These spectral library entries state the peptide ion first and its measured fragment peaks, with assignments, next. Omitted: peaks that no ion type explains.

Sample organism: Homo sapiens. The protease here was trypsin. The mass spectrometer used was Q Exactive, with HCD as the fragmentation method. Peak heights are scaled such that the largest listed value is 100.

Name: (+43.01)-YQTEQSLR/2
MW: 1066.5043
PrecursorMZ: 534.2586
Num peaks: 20
136.0755 84 imm(Y)
158.0922 10 y_1-NH3
175.1188 25 y_1
179.0813 42 a_1
201.1234 3 internal SL
207.0762 14 b_1
288.2025 9 y_2
335.1348 6 b_2
375.2346 23 y_3
422.2193 21 y_7-H2O 2+
485.2817 4 y_4-H2O
486.2668 6 y_4-NH3
503.2932 32 y_4
614.3245 5 y_5-H2O
632.3381 28 y_5
715.3719 7 y_6-H2O
733.3831 100 y_6
843.4301 12 y_7-H2O
844.4153 18 y_7-NH3
861.4412 21 y_7
Conf.: 90%

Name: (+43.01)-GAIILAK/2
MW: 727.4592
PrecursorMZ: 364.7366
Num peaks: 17
129.1022 50 y_1-H2O
130.0862 28 y_1-NH3
144.0768 5 a_2
147.1126 42 y_1
172.0715 20 b_2
200.1394 11 y_2-H2O
201.1235 13 y_2-NH3
218.1496 78 y_2
257.1608 16 a_3
279.2050 9 y_5 2+
285.1552 13 b_3
298.2120 19 internal AII
331.2336 76 y_3
340.2598 9 internal IIL
444.3174 100 y_4
557.4012 61 y_5
628.4423 9 y_6
Conf.: 85%